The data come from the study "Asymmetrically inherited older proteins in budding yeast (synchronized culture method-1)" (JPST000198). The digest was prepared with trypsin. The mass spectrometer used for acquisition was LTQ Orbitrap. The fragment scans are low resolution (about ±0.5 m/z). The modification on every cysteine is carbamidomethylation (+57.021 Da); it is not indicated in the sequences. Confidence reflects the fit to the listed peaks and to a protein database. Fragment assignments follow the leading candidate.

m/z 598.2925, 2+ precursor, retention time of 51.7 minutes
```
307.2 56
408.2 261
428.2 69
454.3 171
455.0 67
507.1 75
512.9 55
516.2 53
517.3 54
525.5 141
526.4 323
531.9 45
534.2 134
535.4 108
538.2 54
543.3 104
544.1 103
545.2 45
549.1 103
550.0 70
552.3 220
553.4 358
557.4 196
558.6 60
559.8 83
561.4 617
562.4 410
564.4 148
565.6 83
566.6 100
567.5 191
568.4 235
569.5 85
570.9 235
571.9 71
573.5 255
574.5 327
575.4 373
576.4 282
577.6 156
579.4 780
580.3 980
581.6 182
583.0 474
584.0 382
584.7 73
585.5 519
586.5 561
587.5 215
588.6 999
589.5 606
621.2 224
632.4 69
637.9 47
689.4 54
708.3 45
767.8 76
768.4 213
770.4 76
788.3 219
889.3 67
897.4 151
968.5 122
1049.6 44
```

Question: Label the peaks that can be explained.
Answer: 307.2 (y2 +CK), 408.2 (y3 +T), 507.1 (y4 +V), 564.4 (y5 +G), 621.2 (y6 +G), 768.4 (y7 +F), 897.4 (y8 +E), 968.5 (y9 +A), 534.2 (y10²⁺ +V), 428.2 (b5), 575.4 (b6 +F), 632.4 (b7 +G), 689.4 (b8 +G), 788.3 (b9 +V), 889.3 (b10 +T), 557.4 (b6-H2O), 770.4 (b9-H2O)

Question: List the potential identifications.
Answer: GAVAEFGGVTCK
Posterior probability: 99%

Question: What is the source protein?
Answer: Diphthine--ammonia ligase (DPH6, Q12429), residues 562 to 573.

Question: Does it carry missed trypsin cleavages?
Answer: Missed sites: 0.